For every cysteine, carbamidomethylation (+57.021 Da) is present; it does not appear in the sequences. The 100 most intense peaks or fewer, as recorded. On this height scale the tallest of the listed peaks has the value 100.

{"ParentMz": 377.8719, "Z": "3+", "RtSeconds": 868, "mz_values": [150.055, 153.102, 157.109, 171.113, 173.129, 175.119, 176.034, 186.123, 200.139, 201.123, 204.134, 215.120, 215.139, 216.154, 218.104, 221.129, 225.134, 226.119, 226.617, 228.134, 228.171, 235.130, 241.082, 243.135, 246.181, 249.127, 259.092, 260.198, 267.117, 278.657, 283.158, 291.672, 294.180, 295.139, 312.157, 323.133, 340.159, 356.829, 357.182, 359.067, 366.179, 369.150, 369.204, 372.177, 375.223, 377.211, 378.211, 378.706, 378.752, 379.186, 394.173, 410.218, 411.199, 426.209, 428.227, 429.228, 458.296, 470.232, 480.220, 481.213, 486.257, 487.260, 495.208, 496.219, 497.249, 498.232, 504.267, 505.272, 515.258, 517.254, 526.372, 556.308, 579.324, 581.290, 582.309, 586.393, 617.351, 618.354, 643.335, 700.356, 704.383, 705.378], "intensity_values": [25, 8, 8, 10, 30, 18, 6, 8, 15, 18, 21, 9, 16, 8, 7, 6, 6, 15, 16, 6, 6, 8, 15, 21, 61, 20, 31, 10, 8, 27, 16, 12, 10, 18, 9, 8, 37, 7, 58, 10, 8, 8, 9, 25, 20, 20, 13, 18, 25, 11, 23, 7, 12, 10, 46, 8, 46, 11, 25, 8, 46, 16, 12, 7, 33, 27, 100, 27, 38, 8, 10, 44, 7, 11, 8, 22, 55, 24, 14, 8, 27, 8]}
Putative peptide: KNNASLEEVK (near certain)
PTMs: none | Theoretical neutral mass: 1130.5932 Da | Precursor mass error: +0.6 ppm | Bonds covered: 5 of 9 | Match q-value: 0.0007 | Protein match: Glycine--tRNA ligase beta subunit (glyS, O67898) | Neutral mass: 1130.594 Da
What each peak is: 173.129 int SL-CO | 201.123 int SL | 215.139 int LE-CO | 225.134 b2-H2O | 226.119 b2-NH3 | 228.171 y2-H2O | 241.082 int EE-H2O | 243.135 int LE | 246.181 y2 | 249.127 b5-H2O++ | 259.092 int EE | 340.159 b3-NH3 | 372.177 int LEE | 375.223 y3 | 410.218 b4-H2O | 411.199 b4-NH3 | 428.227 b4 | 429.228 b4 isotope | 486.257 y4-H2O | 487.260 a5 | 497.249 b5-H2O | 498.232 b5-NH3 | 504.267 y4 | 505.272 y4 isotope | 515.258 b5 | 617.351 y5 | 618.354 y5 isotope | 704.383 y6

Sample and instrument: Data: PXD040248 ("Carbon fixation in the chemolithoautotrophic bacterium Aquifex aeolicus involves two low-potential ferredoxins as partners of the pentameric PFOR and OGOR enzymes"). Organism(s): Aquifex aeolicus. Recorded for this sample: strain: VF5; material: cells; medium: SME mineral medium with H2/CO2 and thiosulfate; time: late exponential phase; extract: soluble fraction. Peptides were generated by digestion with trypsin. Instrument: Q Exactive (fragmentation by HCD).